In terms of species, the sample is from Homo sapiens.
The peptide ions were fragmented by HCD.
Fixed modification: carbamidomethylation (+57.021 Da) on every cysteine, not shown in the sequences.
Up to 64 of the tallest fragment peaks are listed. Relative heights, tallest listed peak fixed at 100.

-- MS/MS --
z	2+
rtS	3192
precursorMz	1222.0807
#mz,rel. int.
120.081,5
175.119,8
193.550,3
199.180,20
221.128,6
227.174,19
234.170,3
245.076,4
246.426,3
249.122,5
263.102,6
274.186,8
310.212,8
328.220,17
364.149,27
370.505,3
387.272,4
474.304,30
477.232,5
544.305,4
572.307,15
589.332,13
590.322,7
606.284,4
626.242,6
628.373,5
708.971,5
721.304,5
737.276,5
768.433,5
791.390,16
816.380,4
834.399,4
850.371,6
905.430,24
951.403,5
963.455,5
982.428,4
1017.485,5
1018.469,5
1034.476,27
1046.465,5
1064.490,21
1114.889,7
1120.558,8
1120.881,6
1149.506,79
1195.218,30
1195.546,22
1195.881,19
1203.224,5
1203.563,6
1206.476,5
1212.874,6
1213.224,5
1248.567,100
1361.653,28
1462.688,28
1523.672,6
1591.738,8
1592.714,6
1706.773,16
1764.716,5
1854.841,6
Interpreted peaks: 175.119 = y1 +R; 274.186 = y2 +V; 387.272 = y3 +I; 474.304 = y4 +S; 589.332 = y5 +D; 791.390 = y7 +SD; 905.430 = y8 +N; 1034.476 = y9 +E; 1149.506 = y10 +D; 1248.567 = y11 +V; 1361.653 = y12 +I; 1462.688 = y13 +T; 1591.738 = y14 +E; 1706.773 = y15 +D; 227.174 = b2 +LL; 328.220 = b3 +T; 590.322 = b5 +FD; 1854.841 = b16; 310.212 = b3-H2O; 572.307 = b5-H2O; 834.399 = b7-H2O; 963.455 = b8-H2O; 1064.490 = b9-H2O; 199.180 = a2; 221.128 = int. TF-CO; 245.076 = int. DE; 249.122 = int. TF; 263.102 = int. FD; 364.149 = int. TFD; 477.232 = int. LTFD; 120.081 = imm(F)
Peptide candidates:
- LLTFDFDETIVDENSDDSIVR, near certain
PTMs: none
Theoretical neutral mass: 2442.1438 Da
Precursor error: +1.2 ppm
Source protein: Phosphoethanolamine/phosphocholine phosphatase (PHOSPHO1, Q8TCT1)
Position in protein: 28-48
Neutral mass: 2442.147 Da
Order not fixed by the main ion series: F4-D5, S15-D16